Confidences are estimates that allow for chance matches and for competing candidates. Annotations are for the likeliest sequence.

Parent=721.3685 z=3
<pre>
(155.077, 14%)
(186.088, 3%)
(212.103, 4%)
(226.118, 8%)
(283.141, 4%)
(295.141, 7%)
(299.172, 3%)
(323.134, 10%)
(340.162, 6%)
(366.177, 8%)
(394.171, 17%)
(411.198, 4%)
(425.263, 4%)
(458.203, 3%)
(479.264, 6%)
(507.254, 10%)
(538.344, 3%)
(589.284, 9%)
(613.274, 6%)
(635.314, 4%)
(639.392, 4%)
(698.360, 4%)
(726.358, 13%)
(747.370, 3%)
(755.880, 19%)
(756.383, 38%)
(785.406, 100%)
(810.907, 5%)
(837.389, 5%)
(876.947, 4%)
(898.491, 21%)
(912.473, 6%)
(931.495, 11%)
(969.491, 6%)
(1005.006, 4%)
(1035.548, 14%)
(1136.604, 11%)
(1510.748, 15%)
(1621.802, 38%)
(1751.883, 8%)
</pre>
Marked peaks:
y5: 589.284
y7: 785.406
y8: 898.491
y9: 1035.548
y10: 1136.604
y13: 1510.748
y13++: 755.880
y15: 1751.883
b3: 226.118
b4: 340.162
b5: 411.198
y13-NH3++: 747.370
y14-H2O++: 810.907
b4-NH3: 323.134
b5-NH3: 394.171
b6-NH3: 507.254
b7-NH3: 635.314
int AN: 186.088
int PN: 212.103
int PAN: 283.141
int NAL: 299.172
int PNYTH: 613.274
int PNYTHL: 726.358
Proposed peptides:
1) GPANALQPNYTHLPVGYHGR	0.90
Modifications: none
Calculated monoisotopic mass: 2161.0817 Da
Intensity explained: 64%
Protein: Fumarylacetoacetase (SMACR_03257, A0A8S9A425)
Precursor neutral mass: 2161.084 Da
Stretches of unproven order: G1-A3, L6-Q7, P8-Y10, P14-V15, G16-R20

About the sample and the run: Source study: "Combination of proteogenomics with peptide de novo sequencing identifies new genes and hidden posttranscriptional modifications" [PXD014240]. Source organism: Sordaria macrospora. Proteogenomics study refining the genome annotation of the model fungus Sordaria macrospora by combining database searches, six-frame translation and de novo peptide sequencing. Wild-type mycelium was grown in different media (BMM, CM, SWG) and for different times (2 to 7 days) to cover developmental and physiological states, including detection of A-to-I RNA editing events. The digestion used trypsin.